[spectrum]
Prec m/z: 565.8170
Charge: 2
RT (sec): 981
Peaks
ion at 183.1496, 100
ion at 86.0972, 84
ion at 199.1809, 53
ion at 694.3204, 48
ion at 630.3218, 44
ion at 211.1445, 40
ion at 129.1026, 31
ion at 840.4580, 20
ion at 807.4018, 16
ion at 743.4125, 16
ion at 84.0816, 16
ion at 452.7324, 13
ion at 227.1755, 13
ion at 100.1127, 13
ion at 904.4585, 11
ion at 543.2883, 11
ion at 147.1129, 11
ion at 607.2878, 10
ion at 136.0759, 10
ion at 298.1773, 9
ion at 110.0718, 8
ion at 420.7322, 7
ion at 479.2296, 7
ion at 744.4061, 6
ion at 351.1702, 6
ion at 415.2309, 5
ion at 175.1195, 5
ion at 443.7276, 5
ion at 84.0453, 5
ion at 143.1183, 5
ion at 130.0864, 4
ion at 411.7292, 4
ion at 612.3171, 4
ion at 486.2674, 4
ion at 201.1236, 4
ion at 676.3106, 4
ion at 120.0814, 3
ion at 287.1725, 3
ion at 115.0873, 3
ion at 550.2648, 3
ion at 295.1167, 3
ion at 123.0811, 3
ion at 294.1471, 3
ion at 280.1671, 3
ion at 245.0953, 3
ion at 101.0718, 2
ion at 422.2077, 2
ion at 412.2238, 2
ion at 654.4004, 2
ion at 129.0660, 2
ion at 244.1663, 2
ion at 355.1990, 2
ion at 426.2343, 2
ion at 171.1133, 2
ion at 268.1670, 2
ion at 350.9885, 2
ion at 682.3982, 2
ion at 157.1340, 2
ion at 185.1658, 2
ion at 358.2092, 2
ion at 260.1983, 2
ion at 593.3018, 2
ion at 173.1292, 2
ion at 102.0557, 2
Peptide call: LLPLSGAGAGM[+15.9949]K, secure
Modified residues: oxidation on M11
Elemental formula: C49H87N13O15S
Theoretical neutral mass: 1129.6165 Da
Cleavages seen: 10 of 11
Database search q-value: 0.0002
Protein: Plastocyanin-like domain-containing protein (NITMOv2_3660, A0A0K2GHG0)
Location: 1587-1598
Fragment matches: [(84.0816, "immonium K-NH3"), (86.0972, "immonium L/I"), (101.0718, "internal GA-CO"), (129.0660, "internal GA"), (129.1026, "y1-H2O"), (130.0864, "y1-NH3"), (147.1129, "y1"), (173.1292, "internal LS-CO"), (183.1496, "internal LP-CO"), (199.1809, "a2"), (201.1236, "internal LS"), (211.1445, "internal LP"), (227.1755, "b2"), (280.1671, "internal PLS-H2O"), (287.1725, "y3-CH4SO"), (294.1471, "y2"), (298.1773, "internal PLS"), (351.1702, "y3"), (355.1990, "internal PLSG"), (358.2092, "y4-CH4SO"), (415.2309, "y5-CH4SO"), (420.7322, "y10-CH4SO++"), (422.2077, "y4"), (426.2343, "internal PLSGA"), (443.7276, "y10-H2O++"), (452.7324, "y10++"), (479.2296, "y5"), (486.2674, "y6-CH4SO"), (543.2883, "y7-CH4SO"), (550.2648, "y6"), (607.2878, "y7"), (630.3218, "y8-CH4SO"), (676.3106, "y8-H2O"), (694.3204, "y8"), (807.4018, "y9"), (840.4580, "y10-CH4SO"), (904.4585, "y10")]

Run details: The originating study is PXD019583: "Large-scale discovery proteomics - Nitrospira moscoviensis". The sample was obtained from Nitrospira moscoviensis. Sample details: strain: M-1; genome: NZ_CP011801.1; material: cells; medium: NOB mineral salts medium with nitrite; setting: membrane bioreactor, steady state; extract: membrane protein fraction (DDM solubilised). The protease used was trypsin. Acquisition was done on Q Exactive.